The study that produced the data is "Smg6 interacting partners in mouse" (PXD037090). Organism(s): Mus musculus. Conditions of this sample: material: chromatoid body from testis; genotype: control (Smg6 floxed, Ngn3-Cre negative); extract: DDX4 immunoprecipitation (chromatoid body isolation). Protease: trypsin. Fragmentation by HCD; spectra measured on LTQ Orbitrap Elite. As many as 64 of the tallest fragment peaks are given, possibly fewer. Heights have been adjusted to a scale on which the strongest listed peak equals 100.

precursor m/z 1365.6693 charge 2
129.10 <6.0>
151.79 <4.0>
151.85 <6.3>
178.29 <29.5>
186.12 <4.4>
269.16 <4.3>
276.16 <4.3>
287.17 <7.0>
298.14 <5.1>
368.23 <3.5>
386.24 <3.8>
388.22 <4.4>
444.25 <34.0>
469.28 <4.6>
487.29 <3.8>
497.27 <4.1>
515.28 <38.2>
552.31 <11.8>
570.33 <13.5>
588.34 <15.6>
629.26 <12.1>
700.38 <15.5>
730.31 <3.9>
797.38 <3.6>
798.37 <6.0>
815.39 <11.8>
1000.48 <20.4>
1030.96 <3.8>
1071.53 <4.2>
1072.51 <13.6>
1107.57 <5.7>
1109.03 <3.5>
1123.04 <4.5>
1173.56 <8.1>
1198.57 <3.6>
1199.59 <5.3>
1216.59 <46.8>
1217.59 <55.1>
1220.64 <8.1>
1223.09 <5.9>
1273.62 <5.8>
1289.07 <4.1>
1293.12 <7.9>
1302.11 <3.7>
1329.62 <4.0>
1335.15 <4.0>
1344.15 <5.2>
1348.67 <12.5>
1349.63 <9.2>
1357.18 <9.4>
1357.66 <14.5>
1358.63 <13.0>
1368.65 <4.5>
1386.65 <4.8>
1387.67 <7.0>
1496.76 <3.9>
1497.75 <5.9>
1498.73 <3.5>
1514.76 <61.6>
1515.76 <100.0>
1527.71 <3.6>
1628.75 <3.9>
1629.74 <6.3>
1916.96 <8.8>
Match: GKTVTTPWTEDPRLFADQGDAPAEK [90%]
Chemical formula: C120H184N32O41 | Precursor mass error: -2.1 ppm | Bond coverage: 10 of 24 | Taxon: Mus musculus | Precursor neutral mass: 2729.324 Da | Order taken from the database: G1-K2, P7-D11, P12-D17, Q18-D20, P22-A23, E24-K25
Matched peaks:
129.10 → y1-H2O
186.12 → b2
269.16 → b3-H2O
276.16 → y2
287.17 → b3
298.14 → int(PAE)
368.23 → b4-H2O
386.24 → b4
444.25 → y4
469.28 → b5-H2O
487.29 → b5
497.27 → y5-H2O
515.28 → y5
570.33 → b6-H2O
588.34 → b6
629.26 → int(PWTED)
700.38 → int(PRLFAD)
797.38 → y8-H2O
798.37 → y8-NH3
815.39 → y8
1198.57 → b11-H2O
1216.59 → b11
1217.59 → b11 isotope
1496.76 → y14-H2O
1497.75 → y14-NH3
1514.76 → y14
1515.76 → y14 isotope